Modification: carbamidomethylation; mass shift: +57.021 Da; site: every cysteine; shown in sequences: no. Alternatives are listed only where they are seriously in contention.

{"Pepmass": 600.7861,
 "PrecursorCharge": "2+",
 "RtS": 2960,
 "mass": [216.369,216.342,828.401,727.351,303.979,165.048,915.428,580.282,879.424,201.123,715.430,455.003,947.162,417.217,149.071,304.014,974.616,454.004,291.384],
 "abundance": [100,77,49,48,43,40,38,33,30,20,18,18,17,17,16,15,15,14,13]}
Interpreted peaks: 417.22 y3, 580.28 y4, 727.35 y5, 828.40 y6, 915.43 y7
First choice: GDLSTFYQNR - 99%
Mods: none
Chemical formula: C52H77N15O18
Theoretical neutral mass: 1199.5571 Da
Source protein: Mitochondrial import receptor subunit TOM70 (tomm70a, Q6PBY6)
Protein positions: 120-129
Taxon: Danio rerio
Order not shown by the fragments: G1-L3, Q8-R10

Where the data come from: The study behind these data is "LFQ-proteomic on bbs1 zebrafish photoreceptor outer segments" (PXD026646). Sample from Danio rerio. Proteins were cut into peptides with trypsin. Fragment spectra were generated by HCD and measured on Q Exactive HF.